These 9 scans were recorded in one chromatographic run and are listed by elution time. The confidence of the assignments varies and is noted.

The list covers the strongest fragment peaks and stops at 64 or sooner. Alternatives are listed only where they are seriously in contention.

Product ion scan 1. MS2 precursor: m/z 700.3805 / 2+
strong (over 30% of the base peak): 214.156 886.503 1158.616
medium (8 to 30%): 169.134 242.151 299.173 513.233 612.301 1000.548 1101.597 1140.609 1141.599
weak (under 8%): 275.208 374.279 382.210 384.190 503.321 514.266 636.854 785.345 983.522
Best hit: (cam)-ALGTNPTNAEVKK
Match probability: 0.65
Marked peaks: a2 (214.16), b2 (242.15), y2 (275.21), b3 (299.17), y3 (374.28), b4-H2O (382.21), internal PTNA (384.19), y4 (503.32), internal PTNAE (513.23), b5 (514.27), internal PTNAEV (612.30), y8 (886.50), y9-NH3 (983.52), y9 (1000.55), y10 (1101.60), y11-H2O (1140.61), y11-NH3 (1141.60), y11 (1158.62)

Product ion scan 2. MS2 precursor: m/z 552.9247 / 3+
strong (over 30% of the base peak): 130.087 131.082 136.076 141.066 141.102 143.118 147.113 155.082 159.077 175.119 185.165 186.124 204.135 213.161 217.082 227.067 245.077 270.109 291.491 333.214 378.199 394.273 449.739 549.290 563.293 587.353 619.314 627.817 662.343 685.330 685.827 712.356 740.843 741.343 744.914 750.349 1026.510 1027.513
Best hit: GTEDEVEK(cam)YSESVK
Match probability: 0.40
Runners-up: GTEDEVE(cam)KYSESVK (prob. 0.35)
Too few site-determining ions to place the modification firmly.
Marked peaks under the best match: y1-NH3 (130.09), a2 (131.08), Imm-Y (136.08), b2-H2O (141.07), y1 (147.11), b2 (159.08), internal SE (217.08), internal ED-H2O (227.07), internal ED (245.08), b3-H2O (270.11), y3 (333.21), y5 (549.29), y9^2+ (563.29), y10^2+ (627.82), y11^2+ (685.33), y11^2+ M+1 (685.83), y6 (712.36), y12-H2O^2+ (740.84), y12-NH3^2+ (741.34), y8 (1026.51), y8 M+1 (1027.51)

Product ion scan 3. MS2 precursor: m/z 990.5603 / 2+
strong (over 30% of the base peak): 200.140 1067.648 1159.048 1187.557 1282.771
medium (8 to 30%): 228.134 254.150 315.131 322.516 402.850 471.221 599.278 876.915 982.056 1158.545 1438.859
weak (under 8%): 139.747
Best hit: (cam)-AVNEAGVSKPSATVGPVIVK
Match probability: 0.35
Marked peaks: a2 (200.14), b2 (228.13), internal VGP (254.15), internal NEA (315.13), b4 (471.22), b6 (599.28), parent-NH3^2+ (982.06), y11 (1067.65), y13 (1282.77), y15 (1438.86)

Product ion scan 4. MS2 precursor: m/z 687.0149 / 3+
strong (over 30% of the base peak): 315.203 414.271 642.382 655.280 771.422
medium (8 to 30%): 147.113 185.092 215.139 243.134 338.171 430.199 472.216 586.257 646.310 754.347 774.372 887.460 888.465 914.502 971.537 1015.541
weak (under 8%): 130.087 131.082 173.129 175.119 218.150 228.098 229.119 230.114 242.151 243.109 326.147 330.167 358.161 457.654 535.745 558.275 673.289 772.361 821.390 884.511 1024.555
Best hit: (cam)-ATNQGGSVSGTASLEVEVPAK
Match probability: 0.70
Marked peaks: y1-NH3 (130.09), y1 (147.11), internal LE-CO (215.14), y2 (218.15), internal EV (229.12), b2 (230.11), internal NQ (243.11), internal LE (243.13), y3 (315.20), b3-H2O (326.15), internal SLE (330.17), internal EVE (358.16), y4 (414.27), b4 (472.22), b6 (586.26), y6 (642.38), b7-H2O (655.28), b7 (673.29), b8-H2O (754.35), y7 (771.42), b8 (772.36), y8 (884.51), y9 (971.54)

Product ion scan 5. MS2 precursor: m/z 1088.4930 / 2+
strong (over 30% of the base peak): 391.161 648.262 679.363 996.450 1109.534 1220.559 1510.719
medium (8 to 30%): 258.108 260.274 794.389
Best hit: AADSGTYIC(cam)QLSN(deam)DVGTTSSK
Match probability: 0.90
Error: +3.5 ppm; Residues whose order the peaks leave open: A1-D3, S4-Y7, I8-Q10, S12-N13, V15-K21
Marked peaks: b3 (258.11), b7-H2O (648.26), y7 (679.36), y8 (794.39), y10 (996.45), y11 (1109.53), y12-NH3 (1220.56), y14 (1510.72)

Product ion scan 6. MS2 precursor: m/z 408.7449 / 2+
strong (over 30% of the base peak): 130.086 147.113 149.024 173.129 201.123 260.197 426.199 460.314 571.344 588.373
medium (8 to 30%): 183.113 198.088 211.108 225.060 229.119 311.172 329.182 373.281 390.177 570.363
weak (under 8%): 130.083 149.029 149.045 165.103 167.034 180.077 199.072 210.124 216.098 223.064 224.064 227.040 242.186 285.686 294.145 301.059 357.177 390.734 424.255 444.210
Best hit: (fo)-SLQSLLK
Match probability: 0.90
Error: -0.0 ppm; Residues whose order the peaks leave open: S1-L2
Marked peaks: y1-NH3 (130.09), y1 (147.11), internal QS-H2O (198.09), a2 (201.12), b2-H2O (211.11), internal QS (216.10), b2 (229.12), y2-H2O (242.19), y2 (260.20), y5-H2O^2+ (285.69), a3 (329.18), b3 (357.18), y3 (373.28), b4-H2O (426.20), b4 (444.21), y4 (460.31), y5-H2O (570.36), y5-NH3 (571.34), y5 (588.37)

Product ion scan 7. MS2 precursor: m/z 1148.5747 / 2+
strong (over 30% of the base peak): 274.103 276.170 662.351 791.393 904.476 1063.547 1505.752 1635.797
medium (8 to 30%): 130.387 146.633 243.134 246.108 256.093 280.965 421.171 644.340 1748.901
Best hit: (cam)-SEFKLELDDVTSNMEQIIK
Match probability: 0.40
Marked peaks: internal LE (243.13), a2 (246.11), b2-H2O (256.09), b2 (274.10), internal FK (276.17), b3 (421.17), b5-H2O (644.34), b5 (662.35), b6 (791.39), b7 (904.48), y9 (1063.55), y13 (1505.75)

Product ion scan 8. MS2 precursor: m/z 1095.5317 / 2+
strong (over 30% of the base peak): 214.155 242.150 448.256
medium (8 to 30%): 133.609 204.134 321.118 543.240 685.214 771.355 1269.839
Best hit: (cam)-ALADDVELYC(cam)FQFLPFGK
Match probability: 0.40
Marked peaks: y2 (204.13), a2 (214.16), b2 (242.15), y4 (448.26), b5 (543.24), b7 (771.36)

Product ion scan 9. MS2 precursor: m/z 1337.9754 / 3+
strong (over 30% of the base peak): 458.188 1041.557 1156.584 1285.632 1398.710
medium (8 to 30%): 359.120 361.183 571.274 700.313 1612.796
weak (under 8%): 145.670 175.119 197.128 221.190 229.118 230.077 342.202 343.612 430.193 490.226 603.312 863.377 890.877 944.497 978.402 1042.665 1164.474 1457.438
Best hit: (cam)-GDEVIEYDGEFSADTLVEFLLDVLEDPVELIEGER
Match probability: 0.75
Marked peaks: y1 (175.12), internal PV (197.13), internal EV (229.12), b2 (230.08), internal EVI (342.20), b3 (359.12), y3 (361.18), a4 (430.19), b4 (458.19), y4 (490.23), b5 (571.27), y5 (603.31), b6 (700.31), b7 (863.38), y8 (944.50), b8 (978.40), y9 (1041.56), y10 (1156.58), b10 (1164.47), y11 (1285.63), y12 (1398.71), y14 (1612.80)

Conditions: The specimen is from Mus musculus. Sample conditions: material: soleus muscle fiber sarcoplasm, laser-microdissected; extract: tryptic digest. Digested with trypsin. Instrument = Q Exactive.